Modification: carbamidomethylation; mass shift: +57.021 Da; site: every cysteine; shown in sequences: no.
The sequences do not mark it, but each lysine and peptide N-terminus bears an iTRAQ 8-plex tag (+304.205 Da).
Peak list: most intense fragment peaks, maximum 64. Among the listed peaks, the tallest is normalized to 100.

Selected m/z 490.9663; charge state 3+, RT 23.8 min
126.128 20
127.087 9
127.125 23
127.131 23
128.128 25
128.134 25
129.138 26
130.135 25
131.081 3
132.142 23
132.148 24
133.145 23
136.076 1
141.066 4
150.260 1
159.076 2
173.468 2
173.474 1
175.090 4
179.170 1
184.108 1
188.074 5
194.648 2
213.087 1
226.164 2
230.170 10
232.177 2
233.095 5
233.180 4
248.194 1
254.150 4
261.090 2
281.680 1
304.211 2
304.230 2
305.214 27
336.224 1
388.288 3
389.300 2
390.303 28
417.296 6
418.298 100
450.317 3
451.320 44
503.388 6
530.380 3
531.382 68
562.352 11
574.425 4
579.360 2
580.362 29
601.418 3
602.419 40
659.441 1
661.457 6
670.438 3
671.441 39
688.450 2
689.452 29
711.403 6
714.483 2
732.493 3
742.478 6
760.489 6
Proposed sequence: LLASAMEK
Conf.: 99%
Mods: only the fixed ones; Elemental formula: C51[13C]14H115N15[15N]2O18S; Mass error: +2.3 ppm; Matched intensity: 59%; Cleavages seen: 7 of 7; Protein: Heat shock protein 60, mitochondrial (HSP60, P19882); Position in protein: 182-189; Taxon: Saccharomyces cerevisiae; Residues the ladder does not order: none
Marked peaks:
- 131.08: int. AS-28
- 141.07: int. AS-18
- 159.08: int. AS
- 226.16: y_1^2
- 233.10: int. ME-28
- 261.09: int. ME
- 281.68: y_2-18^2
- 305.21: tag ion
- 390.30: a_1
- 418.30: b_1
- 451.32: y_1
- 503.39: a_2
- 531.38: b_2
- 562.35: y_2-18
- 574.43: a_3
- 580.36: y_2
- 602.42: b_3
- 661.46: a_4
- 671.44: b_4-18
- 689.45: b_4
- 711.40: y_3
- 732.49: a_5
- 742.48: b_5-18
- 760.49: b_5

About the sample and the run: This one is from Saccharomyces cerevisiae. The peptides result from digestion with trypsin. The fragmentation method was HCD.